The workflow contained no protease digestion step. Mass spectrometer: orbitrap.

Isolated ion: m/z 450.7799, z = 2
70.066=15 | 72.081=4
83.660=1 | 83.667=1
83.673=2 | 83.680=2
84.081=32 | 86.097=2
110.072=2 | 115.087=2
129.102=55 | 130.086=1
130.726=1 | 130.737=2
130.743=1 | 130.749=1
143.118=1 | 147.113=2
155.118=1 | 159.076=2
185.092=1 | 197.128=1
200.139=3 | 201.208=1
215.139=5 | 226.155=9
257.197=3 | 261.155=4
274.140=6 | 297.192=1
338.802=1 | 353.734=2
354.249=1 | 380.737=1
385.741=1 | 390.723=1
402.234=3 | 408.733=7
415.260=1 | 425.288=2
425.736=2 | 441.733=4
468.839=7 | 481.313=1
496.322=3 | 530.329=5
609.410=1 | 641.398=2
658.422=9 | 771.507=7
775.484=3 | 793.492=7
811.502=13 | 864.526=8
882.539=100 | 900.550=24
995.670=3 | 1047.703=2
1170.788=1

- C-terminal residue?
  Residue: alanine (A).

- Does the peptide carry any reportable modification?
  No modifications to list.

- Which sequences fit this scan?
    ELKKKPSA (fairly high, 95%)

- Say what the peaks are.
  immonium P (70.07), immonium K-NH3 (84.08), immonium L/I (86.10), y2-H2O (159.08), a2 (215.14), y3 (274.14), b6-H2O 2+ (353.73), KKP internal (354.25), y4 (402.23), b4-H2O (481.31), y5 (530.33), b5-H2O (609.41), y6-NH3 (641.40), y6 (658.42), y7 (771.51), b7-H2O (793.49), b7 (811.50), prec (900.55)

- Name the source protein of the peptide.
  CXXC-type zinc finger protein 5 (CXXC5, Q7LFL8), residues 298 to 305.

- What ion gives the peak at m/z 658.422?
  You are looking at y6 at m/z 658.422, which corresponds to the last 6 residues (KKKPSA), charge 1+.

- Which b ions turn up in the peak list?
  b7.

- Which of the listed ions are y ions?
  y3, y4, y5, y6 and y7.